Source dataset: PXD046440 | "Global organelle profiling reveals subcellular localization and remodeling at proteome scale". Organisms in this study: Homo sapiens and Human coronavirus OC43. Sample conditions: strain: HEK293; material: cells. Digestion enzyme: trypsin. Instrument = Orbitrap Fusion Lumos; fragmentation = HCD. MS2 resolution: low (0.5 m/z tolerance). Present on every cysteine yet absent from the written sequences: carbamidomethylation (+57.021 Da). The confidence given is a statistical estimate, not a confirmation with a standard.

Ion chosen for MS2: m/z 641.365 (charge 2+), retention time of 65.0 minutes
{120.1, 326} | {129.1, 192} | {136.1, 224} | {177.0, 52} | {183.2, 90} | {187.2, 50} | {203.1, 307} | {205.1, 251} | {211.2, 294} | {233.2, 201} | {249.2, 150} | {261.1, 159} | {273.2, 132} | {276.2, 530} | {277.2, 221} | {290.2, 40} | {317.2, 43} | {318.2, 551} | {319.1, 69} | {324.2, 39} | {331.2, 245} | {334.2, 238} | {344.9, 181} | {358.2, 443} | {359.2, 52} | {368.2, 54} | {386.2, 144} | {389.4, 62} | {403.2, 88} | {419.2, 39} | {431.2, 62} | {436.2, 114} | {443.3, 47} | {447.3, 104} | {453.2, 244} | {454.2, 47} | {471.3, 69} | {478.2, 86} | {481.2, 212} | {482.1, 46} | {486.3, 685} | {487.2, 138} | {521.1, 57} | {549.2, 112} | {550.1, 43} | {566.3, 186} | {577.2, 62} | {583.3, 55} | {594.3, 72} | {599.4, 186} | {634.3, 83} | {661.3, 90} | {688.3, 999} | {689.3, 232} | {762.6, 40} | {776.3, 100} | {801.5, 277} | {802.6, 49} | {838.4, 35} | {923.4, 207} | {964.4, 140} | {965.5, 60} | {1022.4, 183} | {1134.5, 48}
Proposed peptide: FGLYLPLFKPS, 0.99
Explained intensity: 43%
Backbone bonds with an ion: 8 of 10
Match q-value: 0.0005
From protein: Electrogenic aspartate/glutamate antiporter SLC25A13, mitochondrial (SLC25A13, Q9UJS0)
Location: 654-664
Measured neutral mass: 1280.715 Da
Termini: one end was not made by the enzyme
Peak labels: imm(Y) = 136.1; a2 = 177.0; b2-H2O = 187.2; y2 = 203.1; b2 = 205.1; a3 = 290.2; b3 = 318.2; y3 = 331.2; y6 2+ = 344.9; a4 = 453.2; y4 = 478.2; b4 = 481.2; b4 isotope = 482.1; a5 = 566.3; b5 = 594.3; y6 = 688.3; y6 isotope = 689.3; y7 = 801.5; y7 isotope = 802.6; y8 = 964.4; y8 isotope = 965.5; y10 = 1134.5